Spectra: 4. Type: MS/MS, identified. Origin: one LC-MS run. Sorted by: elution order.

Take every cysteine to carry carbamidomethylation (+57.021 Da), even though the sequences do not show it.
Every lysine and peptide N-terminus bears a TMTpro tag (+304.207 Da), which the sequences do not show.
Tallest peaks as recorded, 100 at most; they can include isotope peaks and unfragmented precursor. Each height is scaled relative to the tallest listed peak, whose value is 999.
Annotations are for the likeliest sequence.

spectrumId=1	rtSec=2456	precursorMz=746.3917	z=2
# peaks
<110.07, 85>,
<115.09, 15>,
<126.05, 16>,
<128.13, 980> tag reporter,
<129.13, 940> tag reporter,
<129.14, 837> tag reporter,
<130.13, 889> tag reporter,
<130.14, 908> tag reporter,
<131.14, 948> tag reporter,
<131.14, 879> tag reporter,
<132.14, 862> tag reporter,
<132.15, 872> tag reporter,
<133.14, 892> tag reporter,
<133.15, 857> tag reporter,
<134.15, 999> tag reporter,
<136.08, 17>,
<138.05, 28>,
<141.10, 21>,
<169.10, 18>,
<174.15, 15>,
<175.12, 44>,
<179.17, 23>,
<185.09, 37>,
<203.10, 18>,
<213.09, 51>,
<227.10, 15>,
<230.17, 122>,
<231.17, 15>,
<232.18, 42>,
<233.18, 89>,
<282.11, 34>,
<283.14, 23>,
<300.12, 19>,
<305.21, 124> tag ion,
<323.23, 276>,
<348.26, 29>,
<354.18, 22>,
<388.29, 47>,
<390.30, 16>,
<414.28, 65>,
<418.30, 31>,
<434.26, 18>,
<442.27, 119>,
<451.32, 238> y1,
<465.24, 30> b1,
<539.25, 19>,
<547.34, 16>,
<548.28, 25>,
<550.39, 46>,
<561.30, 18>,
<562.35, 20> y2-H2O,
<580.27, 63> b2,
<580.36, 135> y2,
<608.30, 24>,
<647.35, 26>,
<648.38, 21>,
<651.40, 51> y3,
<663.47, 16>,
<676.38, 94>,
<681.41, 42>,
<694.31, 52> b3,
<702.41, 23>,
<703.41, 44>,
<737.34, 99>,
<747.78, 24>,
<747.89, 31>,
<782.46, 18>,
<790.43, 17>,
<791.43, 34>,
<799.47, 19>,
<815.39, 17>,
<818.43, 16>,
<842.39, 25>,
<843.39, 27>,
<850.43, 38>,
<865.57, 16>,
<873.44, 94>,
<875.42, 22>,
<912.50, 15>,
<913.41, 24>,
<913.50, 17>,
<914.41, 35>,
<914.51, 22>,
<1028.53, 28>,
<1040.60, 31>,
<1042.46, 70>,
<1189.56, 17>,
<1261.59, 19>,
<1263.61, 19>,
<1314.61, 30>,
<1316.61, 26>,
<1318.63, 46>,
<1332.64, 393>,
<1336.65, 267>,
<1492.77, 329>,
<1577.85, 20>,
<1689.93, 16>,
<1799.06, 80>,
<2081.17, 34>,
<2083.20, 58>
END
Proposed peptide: CDNFAEK (prob. 0.90)
Bond coverage: 6 of 6

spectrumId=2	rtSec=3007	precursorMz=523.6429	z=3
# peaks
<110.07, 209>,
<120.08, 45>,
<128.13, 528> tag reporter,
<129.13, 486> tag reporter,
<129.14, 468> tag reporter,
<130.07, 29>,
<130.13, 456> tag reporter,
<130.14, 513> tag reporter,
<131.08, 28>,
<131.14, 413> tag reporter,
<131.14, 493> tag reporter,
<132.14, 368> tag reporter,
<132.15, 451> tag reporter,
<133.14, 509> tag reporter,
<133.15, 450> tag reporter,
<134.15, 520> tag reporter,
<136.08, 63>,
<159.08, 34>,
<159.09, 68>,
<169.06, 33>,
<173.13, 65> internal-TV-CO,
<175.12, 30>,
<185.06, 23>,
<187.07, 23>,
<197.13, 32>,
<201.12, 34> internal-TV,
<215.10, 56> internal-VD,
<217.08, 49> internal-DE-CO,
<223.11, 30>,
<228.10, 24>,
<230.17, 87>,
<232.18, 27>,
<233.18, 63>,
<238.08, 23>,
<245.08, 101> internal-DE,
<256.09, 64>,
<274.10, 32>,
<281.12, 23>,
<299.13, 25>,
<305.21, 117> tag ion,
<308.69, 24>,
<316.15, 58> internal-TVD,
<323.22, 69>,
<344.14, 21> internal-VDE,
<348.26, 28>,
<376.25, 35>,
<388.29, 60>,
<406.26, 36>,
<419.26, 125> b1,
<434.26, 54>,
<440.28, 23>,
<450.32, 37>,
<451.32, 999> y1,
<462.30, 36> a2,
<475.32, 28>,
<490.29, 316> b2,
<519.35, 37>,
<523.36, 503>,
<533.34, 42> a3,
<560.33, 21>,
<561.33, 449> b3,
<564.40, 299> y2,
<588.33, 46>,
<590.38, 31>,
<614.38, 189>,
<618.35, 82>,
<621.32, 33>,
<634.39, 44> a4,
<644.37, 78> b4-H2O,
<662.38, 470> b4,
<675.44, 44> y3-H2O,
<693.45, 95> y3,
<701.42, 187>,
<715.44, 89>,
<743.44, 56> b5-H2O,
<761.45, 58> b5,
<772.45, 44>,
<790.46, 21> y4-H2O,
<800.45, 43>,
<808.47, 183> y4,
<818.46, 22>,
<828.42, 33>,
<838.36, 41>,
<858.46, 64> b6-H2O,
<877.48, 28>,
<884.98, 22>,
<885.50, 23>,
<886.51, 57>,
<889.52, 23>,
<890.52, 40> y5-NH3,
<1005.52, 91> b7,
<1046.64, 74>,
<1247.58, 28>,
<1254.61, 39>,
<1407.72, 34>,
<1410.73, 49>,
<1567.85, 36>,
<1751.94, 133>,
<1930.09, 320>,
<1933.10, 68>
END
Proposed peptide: NAATVDELK (prob. 0.99)
Bond coverage: 8 of 8

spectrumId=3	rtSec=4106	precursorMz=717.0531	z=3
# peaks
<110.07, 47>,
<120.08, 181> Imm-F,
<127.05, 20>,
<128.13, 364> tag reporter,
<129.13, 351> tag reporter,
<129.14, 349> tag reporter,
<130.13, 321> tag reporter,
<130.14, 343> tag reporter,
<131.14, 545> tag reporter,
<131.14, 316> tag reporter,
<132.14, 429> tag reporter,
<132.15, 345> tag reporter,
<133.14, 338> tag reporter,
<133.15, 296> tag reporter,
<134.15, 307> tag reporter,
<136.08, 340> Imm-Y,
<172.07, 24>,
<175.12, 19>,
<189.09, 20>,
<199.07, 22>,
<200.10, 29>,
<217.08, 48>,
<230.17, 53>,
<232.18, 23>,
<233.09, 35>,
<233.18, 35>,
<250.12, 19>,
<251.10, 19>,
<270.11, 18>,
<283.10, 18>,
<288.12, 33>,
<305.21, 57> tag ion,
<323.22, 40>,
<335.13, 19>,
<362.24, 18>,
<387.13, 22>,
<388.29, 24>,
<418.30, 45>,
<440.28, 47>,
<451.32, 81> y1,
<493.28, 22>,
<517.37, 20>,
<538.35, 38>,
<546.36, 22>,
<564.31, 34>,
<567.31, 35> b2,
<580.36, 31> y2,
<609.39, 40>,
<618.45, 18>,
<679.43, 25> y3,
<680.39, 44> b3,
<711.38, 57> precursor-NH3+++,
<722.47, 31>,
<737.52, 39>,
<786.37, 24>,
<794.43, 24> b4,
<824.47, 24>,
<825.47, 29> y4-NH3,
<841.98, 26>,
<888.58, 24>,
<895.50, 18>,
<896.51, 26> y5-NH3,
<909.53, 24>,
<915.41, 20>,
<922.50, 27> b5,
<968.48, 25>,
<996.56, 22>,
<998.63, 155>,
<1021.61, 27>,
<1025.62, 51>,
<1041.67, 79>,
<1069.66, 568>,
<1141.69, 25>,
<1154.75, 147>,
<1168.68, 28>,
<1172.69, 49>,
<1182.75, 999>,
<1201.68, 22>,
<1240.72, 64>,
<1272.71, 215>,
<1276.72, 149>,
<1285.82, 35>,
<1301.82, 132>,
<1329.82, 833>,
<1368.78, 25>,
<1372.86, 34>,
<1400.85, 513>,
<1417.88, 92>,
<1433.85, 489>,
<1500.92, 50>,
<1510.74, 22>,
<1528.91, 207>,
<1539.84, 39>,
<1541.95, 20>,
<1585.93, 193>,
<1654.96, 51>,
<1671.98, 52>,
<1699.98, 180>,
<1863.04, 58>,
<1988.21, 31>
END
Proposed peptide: DFINQQADAYVEK (prob. 0.90)
Bond coverage: 7 of 12

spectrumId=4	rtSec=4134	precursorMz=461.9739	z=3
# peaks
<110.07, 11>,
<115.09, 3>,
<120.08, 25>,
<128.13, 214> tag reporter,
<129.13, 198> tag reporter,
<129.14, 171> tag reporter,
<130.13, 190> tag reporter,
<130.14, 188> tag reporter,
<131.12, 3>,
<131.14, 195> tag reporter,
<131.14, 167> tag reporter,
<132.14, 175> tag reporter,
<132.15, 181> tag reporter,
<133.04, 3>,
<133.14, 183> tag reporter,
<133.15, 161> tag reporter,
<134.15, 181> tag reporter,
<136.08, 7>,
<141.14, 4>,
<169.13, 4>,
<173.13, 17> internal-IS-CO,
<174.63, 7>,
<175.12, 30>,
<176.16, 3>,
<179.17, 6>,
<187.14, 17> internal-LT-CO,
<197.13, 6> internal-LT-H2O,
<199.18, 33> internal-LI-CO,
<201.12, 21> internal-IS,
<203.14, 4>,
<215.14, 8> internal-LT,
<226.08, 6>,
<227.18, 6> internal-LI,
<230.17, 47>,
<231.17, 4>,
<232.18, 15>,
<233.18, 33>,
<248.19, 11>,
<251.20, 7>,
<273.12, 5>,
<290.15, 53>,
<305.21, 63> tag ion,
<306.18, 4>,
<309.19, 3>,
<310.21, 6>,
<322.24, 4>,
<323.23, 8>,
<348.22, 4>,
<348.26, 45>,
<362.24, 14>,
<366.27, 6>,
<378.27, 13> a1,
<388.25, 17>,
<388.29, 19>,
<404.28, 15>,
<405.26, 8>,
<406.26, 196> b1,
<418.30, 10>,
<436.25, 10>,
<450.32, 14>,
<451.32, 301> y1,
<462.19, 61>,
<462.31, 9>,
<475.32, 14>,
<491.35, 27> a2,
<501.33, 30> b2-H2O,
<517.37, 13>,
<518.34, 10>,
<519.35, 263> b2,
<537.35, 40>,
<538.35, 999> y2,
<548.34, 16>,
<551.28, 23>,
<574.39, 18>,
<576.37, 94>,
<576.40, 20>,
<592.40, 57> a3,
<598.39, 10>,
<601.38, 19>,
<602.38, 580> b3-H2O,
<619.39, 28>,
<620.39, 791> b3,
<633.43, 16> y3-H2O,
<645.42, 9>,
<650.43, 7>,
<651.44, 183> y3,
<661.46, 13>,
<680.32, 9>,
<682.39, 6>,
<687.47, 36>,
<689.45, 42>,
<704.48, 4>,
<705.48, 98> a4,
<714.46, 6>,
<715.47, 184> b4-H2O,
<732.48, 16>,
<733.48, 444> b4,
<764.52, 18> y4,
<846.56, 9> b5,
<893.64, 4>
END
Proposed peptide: TLTLISK (prob. 0.90) or TLTLLSK (prob. 0.10)
Bond coverage: 6 of 6

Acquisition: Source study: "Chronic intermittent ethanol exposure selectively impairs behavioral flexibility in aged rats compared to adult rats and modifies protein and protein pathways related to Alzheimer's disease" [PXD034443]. This sample is of Rattus norvegicus origin. The sample: material: hippocampus; time: aged (70 weeks old at start); tmt mix: ethanol gavage and water gavage rats; fraction: 21. Protease used: trypsin. Run on Q Exactive HF.